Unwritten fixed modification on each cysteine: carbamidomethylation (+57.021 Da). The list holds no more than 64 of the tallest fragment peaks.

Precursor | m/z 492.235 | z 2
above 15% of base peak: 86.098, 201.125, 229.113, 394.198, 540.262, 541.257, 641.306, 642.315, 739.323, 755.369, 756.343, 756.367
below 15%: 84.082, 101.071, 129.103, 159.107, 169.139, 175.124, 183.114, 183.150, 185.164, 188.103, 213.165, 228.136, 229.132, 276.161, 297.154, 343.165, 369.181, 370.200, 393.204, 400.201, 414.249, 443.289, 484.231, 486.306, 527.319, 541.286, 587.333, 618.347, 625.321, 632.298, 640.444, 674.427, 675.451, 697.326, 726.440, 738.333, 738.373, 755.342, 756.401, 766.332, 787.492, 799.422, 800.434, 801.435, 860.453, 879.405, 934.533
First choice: unidentified
Measured neutral mass: 982.455 Da

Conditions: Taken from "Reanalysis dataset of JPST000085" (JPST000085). The origin of the sample is Homo sapiens. Recorded for this sample: strain: 585A1 induced pluripotent stem cell line; material: cells. The sample was digested using trypsin. Data acquired on TripleTOF 5600.